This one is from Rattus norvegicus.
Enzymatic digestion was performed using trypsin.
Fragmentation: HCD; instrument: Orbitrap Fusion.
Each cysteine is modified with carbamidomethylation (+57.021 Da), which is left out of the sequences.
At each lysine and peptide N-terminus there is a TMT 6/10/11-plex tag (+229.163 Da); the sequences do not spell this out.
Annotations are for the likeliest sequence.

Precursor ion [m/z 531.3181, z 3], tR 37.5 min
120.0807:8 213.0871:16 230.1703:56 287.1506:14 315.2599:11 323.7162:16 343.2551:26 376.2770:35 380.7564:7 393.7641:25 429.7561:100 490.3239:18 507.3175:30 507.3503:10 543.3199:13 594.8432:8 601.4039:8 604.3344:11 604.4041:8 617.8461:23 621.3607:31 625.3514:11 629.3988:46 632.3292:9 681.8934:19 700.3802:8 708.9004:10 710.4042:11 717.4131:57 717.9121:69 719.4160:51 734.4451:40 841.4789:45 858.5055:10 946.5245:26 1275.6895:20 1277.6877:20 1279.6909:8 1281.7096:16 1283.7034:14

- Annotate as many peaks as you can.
  imm F: 120.0807
internal-PD: 213.0871
cleaved tag: 230.1703
a1+: 315.2599
b3++: 323.7162
b1+: 343.2551
y1+: 376.2770
b5++: 429.7561
b2+: 490.3239
y2+: 507.3175
b7++: 543.3199
y3-NH3+: 604.3344
y3+: 621.3607
y8++: 625.3514
b3-NH3+: 629.3988
y4-NH3+: 717.4131
y4+: 734.4451
b5-NH3+: 841.4789
b5+: 858.5055
y6+: 946.5245

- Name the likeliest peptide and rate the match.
  1) LFRPDLNMK (prob. 99%)

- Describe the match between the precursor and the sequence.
  The m/z calculates to 531.3180, so the error is +0.2 ppm.

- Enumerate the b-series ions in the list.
  b1, b2, b3, b5 and b7.

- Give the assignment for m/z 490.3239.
  The signal at m/z 490.3239 is annotated b2+: the first 2 residues (LF), charge 1+.

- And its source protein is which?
  Branched-chain-amino-acid aminotransferase, cytosolic (Bcat1, P54690), residues 135 to 143 (shared; other genes: 1).